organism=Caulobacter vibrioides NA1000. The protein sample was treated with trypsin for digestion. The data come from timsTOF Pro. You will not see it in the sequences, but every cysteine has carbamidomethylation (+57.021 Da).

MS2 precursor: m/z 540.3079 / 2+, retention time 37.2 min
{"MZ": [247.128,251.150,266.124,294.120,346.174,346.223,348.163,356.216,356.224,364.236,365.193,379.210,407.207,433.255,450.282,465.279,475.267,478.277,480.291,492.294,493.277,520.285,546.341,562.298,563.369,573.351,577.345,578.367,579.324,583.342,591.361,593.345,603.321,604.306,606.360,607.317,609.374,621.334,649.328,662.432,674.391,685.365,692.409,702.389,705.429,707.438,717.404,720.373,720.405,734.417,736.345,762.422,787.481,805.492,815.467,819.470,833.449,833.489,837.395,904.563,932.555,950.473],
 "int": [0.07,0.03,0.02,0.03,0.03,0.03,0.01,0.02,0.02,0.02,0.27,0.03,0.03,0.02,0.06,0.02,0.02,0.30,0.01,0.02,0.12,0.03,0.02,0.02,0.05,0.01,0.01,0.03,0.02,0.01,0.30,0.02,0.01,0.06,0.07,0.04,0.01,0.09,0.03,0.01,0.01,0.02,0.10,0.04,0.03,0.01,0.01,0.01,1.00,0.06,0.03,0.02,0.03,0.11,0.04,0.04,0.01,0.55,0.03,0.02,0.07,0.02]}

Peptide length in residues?
9 amino acid residues.

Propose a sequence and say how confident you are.
VQHLLEIVE
Probability: 0.99
Not ruled out: none found

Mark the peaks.
y2 at 247.13, b3 at 365.19, b4 at 478.28, b5 at 591.36, b6 at 720.41, b7 at 833.49, b8 at 932.56, b3-NH3 at 348.16, b5-H2O at 573.35, b6-H2O at 702.39, a4 at 450.28, a5 at 563.37, a6 at 692.41, a7 at 805.49, a8 at 904.56, internal-HL at 251.15, internal-QH at 266.12, internal-LLE at 356.22, internal-HLL at 364.24, internal-QHL at 379.21, internal-QHLL at 492.29, internal-HLLE at 493.28

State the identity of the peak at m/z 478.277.
At m/z 478.277: b4, corresponding to the first 4 residues (VQHL), charge 1+.

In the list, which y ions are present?
y2.

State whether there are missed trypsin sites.
It has none.

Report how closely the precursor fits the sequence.
Referenced to the computed m/z of 540.3084, the error is -0.9 ppm.